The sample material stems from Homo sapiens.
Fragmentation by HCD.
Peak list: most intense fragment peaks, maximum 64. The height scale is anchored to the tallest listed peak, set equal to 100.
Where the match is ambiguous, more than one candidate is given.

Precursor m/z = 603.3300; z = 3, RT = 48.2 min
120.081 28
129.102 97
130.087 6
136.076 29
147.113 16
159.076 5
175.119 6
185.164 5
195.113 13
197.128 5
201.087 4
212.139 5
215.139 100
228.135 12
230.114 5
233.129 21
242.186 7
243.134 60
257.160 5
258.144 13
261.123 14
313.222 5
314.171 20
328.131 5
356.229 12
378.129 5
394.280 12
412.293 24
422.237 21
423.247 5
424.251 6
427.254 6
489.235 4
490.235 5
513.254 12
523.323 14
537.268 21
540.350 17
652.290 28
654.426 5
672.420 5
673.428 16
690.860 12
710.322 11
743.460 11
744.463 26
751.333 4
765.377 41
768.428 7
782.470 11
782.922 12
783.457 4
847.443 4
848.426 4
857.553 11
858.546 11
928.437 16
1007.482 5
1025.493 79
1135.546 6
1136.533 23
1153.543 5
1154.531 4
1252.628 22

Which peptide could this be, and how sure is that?
EVKAKVQPYLDDFQK, 0.90

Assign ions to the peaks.
y1-18 at 129.102; y8 at 1025.493; y6 at 765.377; imm. Y at 136.076; imm. F at 120.081; y5 at 652.290; y9-17 at 1136.533; y10 at 1252.628; y4 at 537.268; y3 at 422.237; y1 at 147.113; y7 at 928.437; y2-17 at 258.144; y8^2+ at 513.254; y11^2+ at 690.860; internal KVQ at 356.229; y1-17 at 130.087; y9-18 at 1135.546; y9 at 1153.543; y2-18 at 257.160; internal DDF at 378.129; y8-18 at 1007.482; internal PYLD at 489.235; b7 at 783.457; internal PYLDDF at 751.333

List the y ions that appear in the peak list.
y1, y3, y4, y5, y6, y7, y8, y9, y10 and y11.